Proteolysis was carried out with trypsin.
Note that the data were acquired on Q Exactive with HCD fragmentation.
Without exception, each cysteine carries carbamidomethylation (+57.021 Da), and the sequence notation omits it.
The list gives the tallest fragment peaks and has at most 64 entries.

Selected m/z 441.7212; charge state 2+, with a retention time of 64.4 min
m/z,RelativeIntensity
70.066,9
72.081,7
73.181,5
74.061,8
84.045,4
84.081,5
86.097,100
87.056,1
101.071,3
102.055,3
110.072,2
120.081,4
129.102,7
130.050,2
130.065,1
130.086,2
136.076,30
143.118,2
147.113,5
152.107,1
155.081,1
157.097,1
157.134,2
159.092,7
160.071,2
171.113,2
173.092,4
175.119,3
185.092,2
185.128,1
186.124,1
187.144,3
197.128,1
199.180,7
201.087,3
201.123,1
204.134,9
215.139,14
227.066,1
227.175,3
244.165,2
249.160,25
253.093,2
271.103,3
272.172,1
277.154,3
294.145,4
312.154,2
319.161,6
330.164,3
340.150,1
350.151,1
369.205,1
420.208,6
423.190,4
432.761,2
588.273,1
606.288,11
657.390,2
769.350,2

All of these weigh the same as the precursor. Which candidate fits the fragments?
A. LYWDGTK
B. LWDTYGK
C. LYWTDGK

Result: C, LYWTDGK.

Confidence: confident
Peak assignments:
74.061  imm T
84.081  imm K-17
86.097  imm L/I
129.102  y1-18
130.086  y1-17
136.076  imm Y
147.113  y1
159.092  imm W
186.124  y2-18
204.134  y2
249.160  a2
277.154  b2
319.161  y3
350.151  int. YW
420.208  y4
588.273  y5-18
606.288  y5
769.350  y6